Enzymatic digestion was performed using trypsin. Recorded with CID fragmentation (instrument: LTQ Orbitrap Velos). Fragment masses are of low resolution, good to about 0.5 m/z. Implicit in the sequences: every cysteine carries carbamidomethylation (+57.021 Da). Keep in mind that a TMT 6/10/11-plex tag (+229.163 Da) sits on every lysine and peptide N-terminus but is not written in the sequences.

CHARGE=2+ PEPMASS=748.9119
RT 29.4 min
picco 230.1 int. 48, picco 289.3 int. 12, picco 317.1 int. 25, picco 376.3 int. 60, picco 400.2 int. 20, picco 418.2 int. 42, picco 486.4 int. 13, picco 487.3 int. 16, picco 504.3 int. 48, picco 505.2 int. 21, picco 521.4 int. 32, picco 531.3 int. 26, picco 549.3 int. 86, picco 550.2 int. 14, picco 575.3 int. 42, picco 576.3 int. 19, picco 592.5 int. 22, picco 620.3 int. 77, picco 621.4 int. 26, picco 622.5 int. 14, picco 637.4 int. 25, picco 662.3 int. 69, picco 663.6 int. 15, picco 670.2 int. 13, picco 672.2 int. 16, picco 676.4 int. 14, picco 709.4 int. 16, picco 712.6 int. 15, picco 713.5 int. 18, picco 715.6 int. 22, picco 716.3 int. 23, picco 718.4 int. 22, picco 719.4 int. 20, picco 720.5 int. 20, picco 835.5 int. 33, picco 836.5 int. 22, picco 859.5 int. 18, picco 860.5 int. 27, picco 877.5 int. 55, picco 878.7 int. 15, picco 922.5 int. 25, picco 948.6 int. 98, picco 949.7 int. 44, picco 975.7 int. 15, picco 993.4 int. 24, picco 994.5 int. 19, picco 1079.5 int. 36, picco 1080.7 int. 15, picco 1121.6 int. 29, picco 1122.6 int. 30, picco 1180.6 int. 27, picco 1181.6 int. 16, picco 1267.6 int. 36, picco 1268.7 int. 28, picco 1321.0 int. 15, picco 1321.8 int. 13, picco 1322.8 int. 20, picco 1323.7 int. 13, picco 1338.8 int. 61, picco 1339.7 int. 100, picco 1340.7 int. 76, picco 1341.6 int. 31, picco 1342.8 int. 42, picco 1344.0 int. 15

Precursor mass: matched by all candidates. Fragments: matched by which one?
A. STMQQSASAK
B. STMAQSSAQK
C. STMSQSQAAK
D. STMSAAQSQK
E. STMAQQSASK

B.

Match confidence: almost certain, 99%
Peak assignments: 376.3 = y1, 504.3 = y2, 575.3 = y3, 662.3 = y4, 877.5 = y6, 948.6 = y7, 1079.5 = y8, 1180.6 = y9, 317.1 = b1, 418.2 = b2, 549.3 = b3, 620.3 = b4, 835.5 = b6, 922.5 = b7, 993.4 = b8, 1121.6 = b9, 486.4 = y2-H2O, 487.3 = y2-NH3, 859.5 = y6-H2O, 860.5 = y6-NH3, 400.2 = b2-H2O, 531.3 = b3-H2O, 289.3 = a1, 521.4 = a3, 505.2 = y2 M+1, 550.2 = b3 M+1, 576.3 = y3 M+1, 621.4 = b4 M+1, 836.5 = b6 M+1, 878.7 = y6 M+1, 949.7 = y7 M+1, 994.5 = b8 M+1, 1080.7 = y8 M+1, 1181.6 = y9 M+1